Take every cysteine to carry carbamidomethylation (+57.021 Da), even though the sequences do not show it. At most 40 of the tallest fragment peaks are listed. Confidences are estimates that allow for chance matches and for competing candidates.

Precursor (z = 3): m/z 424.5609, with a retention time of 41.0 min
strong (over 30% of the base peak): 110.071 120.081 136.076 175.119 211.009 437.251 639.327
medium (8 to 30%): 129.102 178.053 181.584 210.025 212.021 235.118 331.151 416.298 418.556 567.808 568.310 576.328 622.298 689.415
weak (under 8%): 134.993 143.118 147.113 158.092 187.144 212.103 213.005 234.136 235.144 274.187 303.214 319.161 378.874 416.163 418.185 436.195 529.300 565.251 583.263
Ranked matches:
  HPNSFICLKR	0.99
Chemical formula: C56H90N18O14S
Theoretical neutral mass: 1270.6605 Da
Mass error: +0.3 ppm
Share of listed intensity explained: 40%
Source protein: Mimecan (OGN, P20774)
Neutral mass: 1270.661 Da
Peaks accounted for:
- y(1) +R, 175.12
- y(2) +K, 303.21
- y(3) +L, 416.30
- y(4) +C, 576.33
- y(5) +I, 689.42
- y(9)++, 567.81
- y(9)+++, 378.87
- b(2) +HP, 235.12
- b(4) +NS, 436.20
- b(5) +F, 583.26
- y(1)-NH3, 158.09
- b(3)-H2O, 331.15
- b(4)-H2O, 418.19
- b(5)-H2O, 565.25
- p-H2O+++, 418.56
- imm H, 110.07
- imm F, 120.08
- y(9)++ M+1, 568.31

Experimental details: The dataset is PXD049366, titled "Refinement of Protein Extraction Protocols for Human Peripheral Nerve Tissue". Sample from Homo sapiens. Conditions of this sample: material: sural nerve tissue, fresh frozen; extract: RIPA buffer then 8 M urea, Bullet Blender; dose: 600 µg tissue. Enzymatic digestion was performed using trypsin. Instrument: Orbitrap Eclipse, HCD.